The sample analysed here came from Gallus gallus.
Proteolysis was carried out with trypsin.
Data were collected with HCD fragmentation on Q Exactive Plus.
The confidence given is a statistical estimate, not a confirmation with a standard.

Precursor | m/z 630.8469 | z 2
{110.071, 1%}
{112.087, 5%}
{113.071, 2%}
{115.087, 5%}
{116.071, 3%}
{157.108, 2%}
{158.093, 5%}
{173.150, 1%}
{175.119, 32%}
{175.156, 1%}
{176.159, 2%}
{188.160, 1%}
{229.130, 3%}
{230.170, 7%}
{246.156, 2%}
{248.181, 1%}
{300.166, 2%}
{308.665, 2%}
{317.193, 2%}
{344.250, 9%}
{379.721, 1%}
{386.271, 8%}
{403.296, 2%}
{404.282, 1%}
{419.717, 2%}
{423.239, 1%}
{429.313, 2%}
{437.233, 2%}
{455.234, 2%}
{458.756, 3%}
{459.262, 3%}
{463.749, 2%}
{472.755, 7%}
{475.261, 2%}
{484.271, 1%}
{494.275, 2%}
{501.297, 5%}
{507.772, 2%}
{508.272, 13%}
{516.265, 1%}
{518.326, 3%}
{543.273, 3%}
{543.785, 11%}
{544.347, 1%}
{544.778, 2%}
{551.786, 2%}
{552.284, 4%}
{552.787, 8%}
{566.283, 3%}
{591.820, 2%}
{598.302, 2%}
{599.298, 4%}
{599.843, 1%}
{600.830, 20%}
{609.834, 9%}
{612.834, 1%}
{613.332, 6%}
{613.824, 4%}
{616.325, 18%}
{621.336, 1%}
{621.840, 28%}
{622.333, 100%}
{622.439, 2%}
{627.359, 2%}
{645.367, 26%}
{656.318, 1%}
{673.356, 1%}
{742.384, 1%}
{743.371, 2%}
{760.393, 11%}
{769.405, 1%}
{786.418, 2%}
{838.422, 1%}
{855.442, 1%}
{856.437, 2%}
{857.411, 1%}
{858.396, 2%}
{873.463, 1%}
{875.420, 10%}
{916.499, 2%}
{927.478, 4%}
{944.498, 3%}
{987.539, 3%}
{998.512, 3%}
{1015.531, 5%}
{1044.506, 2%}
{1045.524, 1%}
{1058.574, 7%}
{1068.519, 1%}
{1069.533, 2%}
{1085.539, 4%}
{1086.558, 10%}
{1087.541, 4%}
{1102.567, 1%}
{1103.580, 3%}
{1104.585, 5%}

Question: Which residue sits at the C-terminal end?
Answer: It is arginine (R).

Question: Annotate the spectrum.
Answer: 112.087 = imm R-NH3, 157.108 = y(1)-H2O+, 158.093 = y(1)-NH3+, 175.119 = y(1)+, 229.130 = y(2)-NH3+, 230.170 = whole tag, 246.156 = y(2)+, 300.166 = y(3)-NH3+, 317.193 = y(3)+, 386.271 = b(1)+, 437.233 = b(6)++, 463.749 = b(7)-H2O++, 472.755 = b(7)++, 475.261 = y(5)+, 484.271 = b(2)-NH3+, 501.297 = b(2)+, 508.272 = b(8)++, 543.785 = b(9)++, 599.298 = b(3)-NH3+, 616.325 = b(3)+, 621.840 = parent-H2O++, 622.333 = parent-NH3++, 627.359 = y(7)-H2O+, 645.367 = y(7)+, 656.318 = b(4)-NH3+, 742.384 = y(8)-H2O+, 743.371 = y(8)-NH3+, 760.393 = y(8)+, 769.405 = b(5)-NH3+, 856.437 = b(6)-NH3+, 857.411 = y(9)-H2O+, 858.396 = y(9)-NH3+, 873.463 = b(6)+, 875.420 = y(9)+, 916.499 = a(7)+, 927.478 = b(7)-NH3+, 944.498 = b(7)+, 987.539 = a(8)+, 998.512 = b(8)-NH3+, 1015.531 = b(8)+

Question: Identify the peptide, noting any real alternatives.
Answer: (+229.16)-RDDGLSAAAR
Chance of being right: 0.99

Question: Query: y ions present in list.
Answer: y1, y2, y3, y5, y7, y8 and y9.

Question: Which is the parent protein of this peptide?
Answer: Small EDRK-rich factor 2 (SERF2, A0A3Q2ULA2), residues 27 to 36.

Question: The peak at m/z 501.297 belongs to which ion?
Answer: m/z 501.297: b(2)+, the first 2 residues (RD), charge 1+.

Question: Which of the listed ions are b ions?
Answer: b1, b2, b3, b6, b7, b8 and b9.